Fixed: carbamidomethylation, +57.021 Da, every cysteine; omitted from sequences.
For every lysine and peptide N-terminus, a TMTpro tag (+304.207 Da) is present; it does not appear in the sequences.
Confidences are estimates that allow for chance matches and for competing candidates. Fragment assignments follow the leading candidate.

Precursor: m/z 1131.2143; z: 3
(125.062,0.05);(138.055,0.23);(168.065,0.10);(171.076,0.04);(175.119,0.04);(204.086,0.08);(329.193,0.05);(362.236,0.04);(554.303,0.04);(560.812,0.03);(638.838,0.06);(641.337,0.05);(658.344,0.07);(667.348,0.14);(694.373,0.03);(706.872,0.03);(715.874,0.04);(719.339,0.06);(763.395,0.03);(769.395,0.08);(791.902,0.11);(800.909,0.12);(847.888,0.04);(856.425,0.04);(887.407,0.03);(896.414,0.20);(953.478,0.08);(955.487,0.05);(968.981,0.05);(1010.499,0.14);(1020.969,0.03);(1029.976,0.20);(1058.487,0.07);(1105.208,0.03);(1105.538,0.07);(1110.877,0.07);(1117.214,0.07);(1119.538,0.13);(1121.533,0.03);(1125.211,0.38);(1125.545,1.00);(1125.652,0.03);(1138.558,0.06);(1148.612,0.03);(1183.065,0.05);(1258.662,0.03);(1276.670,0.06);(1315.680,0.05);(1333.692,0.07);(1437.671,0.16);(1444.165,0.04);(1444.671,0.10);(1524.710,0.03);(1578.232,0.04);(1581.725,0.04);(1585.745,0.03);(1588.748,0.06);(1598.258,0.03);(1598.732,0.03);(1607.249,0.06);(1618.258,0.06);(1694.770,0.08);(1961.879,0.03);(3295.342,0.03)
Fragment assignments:
171.076 → internal GP[+15.9949]
175.119 → y1
329.193 → y3
362.236 → b1
554.303 → y6
641.337 → y7
706.872 → b11-H2O(2+)
715.874 → b11(2+)
719.339 → y16(2+)
763.395 → b12-H2O(2+)
769.395 → y9
791.902 → b13-H2O(2+)
800.909 → b13(2+)
847.888 → y19(2+)
856.425 → y10
887.407 → y20-H2O(2+)
896.414 → y20(2+)
953.478 → y11
968.981 → b17-H2O(2+)
1010.499 → y12
1121.533 → y13-NH3
1125.211 → parent-H2O(3+)
1125.545 → parent-NH3(3+)
1138.558 → y13
1183.065 → b21-NH3(2+)
1437.671 → y16
1524.710 → y17
1581.725 → y18
1694.770 → y19
1961.879 → y22
Suggested sequence: GH[+15.9949]RGFSGLQGP[+15.9949]P[+15.9949]GPP[+15.9949]GSP[+15.9949]GEQGPSGASGPAGPR
Confidence in the match: weak
Observed mass: 3390.621 Da

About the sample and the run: The sample comes from Homo sapiens. Digestion protease: trypsin. Tandem mass spectra were obtained on Orbitrap Exploris 480 by means of HCD fragmentation.